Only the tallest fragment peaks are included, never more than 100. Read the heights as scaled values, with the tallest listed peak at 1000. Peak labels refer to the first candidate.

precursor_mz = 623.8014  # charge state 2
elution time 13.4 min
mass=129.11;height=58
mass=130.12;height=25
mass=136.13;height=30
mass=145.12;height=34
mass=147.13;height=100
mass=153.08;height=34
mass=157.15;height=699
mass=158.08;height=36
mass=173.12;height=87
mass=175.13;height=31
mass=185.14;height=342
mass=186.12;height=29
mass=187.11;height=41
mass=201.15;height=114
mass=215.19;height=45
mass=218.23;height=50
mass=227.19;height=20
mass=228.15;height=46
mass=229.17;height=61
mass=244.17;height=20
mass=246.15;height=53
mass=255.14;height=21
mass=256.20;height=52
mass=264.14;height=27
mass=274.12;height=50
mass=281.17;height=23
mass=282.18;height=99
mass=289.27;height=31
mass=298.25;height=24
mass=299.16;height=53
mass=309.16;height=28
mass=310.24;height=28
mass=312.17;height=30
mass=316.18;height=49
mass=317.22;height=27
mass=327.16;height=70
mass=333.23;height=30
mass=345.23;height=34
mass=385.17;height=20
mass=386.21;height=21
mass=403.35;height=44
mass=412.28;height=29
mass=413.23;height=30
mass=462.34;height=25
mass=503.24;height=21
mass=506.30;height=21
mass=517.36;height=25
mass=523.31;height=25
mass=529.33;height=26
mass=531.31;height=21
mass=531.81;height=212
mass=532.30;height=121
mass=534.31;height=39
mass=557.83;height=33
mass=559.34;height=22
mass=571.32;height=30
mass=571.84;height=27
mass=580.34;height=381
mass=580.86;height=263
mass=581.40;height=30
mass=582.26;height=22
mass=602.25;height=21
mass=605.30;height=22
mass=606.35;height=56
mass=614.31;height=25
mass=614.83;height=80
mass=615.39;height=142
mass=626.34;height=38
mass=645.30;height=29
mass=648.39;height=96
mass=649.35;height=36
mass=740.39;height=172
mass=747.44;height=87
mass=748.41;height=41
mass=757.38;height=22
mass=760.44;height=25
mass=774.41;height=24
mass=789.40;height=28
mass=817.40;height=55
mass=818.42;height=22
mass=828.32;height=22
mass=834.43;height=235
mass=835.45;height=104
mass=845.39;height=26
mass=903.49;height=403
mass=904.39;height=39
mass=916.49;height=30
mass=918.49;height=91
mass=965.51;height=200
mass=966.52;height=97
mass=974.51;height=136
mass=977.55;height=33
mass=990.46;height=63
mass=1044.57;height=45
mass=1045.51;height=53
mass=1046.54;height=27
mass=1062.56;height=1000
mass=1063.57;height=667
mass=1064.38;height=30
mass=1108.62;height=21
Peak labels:
- y(1), 147.13
- y(2), 218.23
- y(3), 289.27
- y(4), 403.35
- y(5), 534.31
- y(6), 648.39
- y(7), 747.44
- y(8), 834.43
- y(9), 965.51
- y(10), 1062.56
- y(10)^2+, 531.81
- y(11)^2+, 580.34
- b(2), 185.14
- b(3), 282.18
- b(4), 413.23
- y(1)-18, 129.11
- y(2)-17, 201.15
- y(4)-17, 386.21
- y(8)-17, 817.40
- y(10)-18, 1044.57
- y(10)-17, 1045.51
- b(3)-18, 264.14
- a(2), 157.15
- y(6) iso1, 649.35
- y(7) iso1, 748.41
- y(8)-17 iso1, 818.42
- y(8) iso1, 835.45
- y(9) iso1, 966.52
- y(10)-17 iso1, 1046.54
- y(10) iso1, 1063.57
Candidate: SPPMSVNMNAAK
Match probability: 0.99
Alternatives: none in contention
PTMs: none
Formula: C51H87N15O17S2
Precursor error: +2.9 ppm
Matched intensity: 59%
Bond coverage: 11 of 11
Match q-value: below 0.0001
From protein: Band 7 protein (Nmar_0825, A9A5L0)
Location: 6-17
Protein's organism: Nitrosopumilus maritimus
Order not fixed by the main ion series: none

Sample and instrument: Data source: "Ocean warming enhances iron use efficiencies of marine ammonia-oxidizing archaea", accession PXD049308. The sample was obtained from Nitrosopumilus maritimus SCM1. Enzymatic digestion was performed using trypsin. Which instrument? Orbitrap Fusion. The fragment scans are low resolution (about ±0.5 m/z).